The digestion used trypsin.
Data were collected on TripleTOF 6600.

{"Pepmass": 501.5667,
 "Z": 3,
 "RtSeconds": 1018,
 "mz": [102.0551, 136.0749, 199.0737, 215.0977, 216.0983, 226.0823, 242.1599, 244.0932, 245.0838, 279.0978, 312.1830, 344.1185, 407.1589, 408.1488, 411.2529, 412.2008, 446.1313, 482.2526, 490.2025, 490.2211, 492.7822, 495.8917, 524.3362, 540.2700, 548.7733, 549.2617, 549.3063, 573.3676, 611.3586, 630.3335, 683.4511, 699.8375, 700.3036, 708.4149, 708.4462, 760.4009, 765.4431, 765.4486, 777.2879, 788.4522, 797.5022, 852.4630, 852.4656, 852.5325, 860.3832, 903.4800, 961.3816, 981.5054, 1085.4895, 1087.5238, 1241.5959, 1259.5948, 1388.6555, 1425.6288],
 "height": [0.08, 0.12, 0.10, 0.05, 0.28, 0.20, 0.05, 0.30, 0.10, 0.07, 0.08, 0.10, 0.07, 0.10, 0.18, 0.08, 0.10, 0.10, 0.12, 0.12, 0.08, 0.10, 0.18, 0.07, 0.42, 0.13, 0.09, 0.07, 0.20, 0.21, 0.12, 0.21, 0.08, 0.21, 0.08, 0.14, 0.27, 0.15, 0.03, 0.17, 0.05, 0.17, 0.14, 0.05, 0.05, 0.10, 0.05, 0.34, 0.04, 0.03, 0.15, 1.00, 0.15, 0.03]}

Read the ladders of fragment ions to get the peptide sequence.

Charge 3+ and m/z 501.5667 put the neutral mass of the precursor at 1501.678 Da.

For the y series, read from the C-terminus and start from water plus a proton (19.018):
y2 312.1830: +293.1652 = a gap that fits H + R (order open)
y3 411.2529: +99.0699 = V
y4 524.3362: +113.0833 = L/I
y5 611.3586: +87.0224 = S
y6 708.4149: +97.0563 = P
y7 765.4431: +57.0282 = G
y8 852.4656: +87.0225 = S
y9 981.5054: +129.0398 = E
y11 1259.5948: +278.0894 = a gap that fits D + Y, or F + M, or M + M(+15.99) (order open)
y12 1388.6555: +129.0607 = E
From: last y ion; to: whole peptide (MH+); difference: 114.03 = N

b series from the N-terminal end, starting value H+ (1.007):
b2 244.0932: +243.0859 = a gap that fits D + Q, or E + N, or G + W (order open)
b3 407.1589: +163.0657 = Y

Across the two ladders, b 407.1589 to the complement of y 981.5054: 115.03 = D

That gives NEYDESGPSLV{293.1652}; these steps do not settle the rest. L is written for L/I.

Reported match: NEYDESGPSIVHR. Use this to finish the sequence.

HR accounts for the 293.1652 gap (calc. 293.160).
Total: 1501.680 Da calculated, 1501.678 Da from the precursor.

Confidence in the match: 99%
Identified fragments:
y(2)	312.18
y(3)	411.25
y(4)	524.34
y(5)	611.36
y(6)	708.41
y(7)	765.44
y(8)	852.47
y(9)	981.51
y(10)^2+	548.77
y(11)	1259.59
y(12)	1388.66
b(2)	244.09
b(3)	407.16
y(9)-18^2+	482.25
y(10)-17^2+	540.27
y(11)-18	1241.60
b(2)-18	226.08
a(2)	216.10
p-17^3+	495.89
internal YD	279.10
imm(E)	102.06
imm(Y)	136.07